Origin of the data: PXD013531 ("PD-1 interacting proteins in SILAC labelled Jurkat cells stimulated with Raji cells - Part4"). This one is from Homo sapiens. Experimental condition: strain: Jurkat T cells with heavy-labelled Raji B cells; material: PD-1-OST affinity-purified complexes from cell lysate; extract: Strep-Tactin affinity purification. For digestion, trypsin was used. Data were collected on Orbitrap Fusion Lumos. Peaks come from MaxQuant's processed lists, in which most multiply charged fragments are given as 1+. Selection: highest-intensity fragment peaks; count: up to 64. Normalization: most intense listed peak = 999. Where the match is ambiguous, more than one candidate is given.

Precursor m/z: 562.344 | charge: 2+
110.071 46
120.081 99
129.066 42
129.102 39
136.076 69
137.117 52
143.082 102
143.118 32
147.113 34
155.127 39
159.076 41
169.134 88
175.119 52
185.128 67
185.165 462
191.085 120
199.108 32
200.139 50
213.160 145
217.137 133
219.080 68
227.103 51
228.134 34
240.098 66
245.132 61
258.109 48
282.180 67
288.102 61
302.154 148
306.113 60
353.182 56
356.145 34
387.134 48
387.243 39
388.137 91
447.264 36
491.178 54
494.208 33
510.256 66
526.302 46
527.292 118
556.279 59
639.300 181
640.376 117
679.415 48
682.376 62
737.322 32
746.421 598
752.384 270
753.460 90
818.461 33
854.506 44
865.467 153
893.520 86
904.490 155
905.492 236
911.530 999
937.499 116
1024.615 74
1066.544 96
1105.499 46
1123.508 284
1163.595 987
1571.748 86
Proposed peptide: VIGTLLGTVDK(+8.01)
Match confidence: 99%
Next best: none found
Modified residues: a heavy SILAC label on K11
Molecular formula: C44[13C]6H90N10[15N]2O16
Share of listed intensity explained: 29%
Cleavages seen: 7 of 10
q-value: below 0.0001
Protein match: Eukaryotic translation initiation factor 3 subunit F (EIF3F, O00303)
Position in protein: 116-126
Precursor neutral mass: 1122.673 Da
Peak labels:
- y1 +K(+8.01), 155.127
- y5, 527.292
- y6 +L, 640.376
- y7 +L, 753.460
- y8 +T, 854.506
- y9 +G, 911.530
- y10 +I, 1024.615
- b2 +VI, 213.160
- y1-H2O, 137.117
- y9-H2O, 893.520
- y9-H2O²⁺, 447.264
- a2, 185.165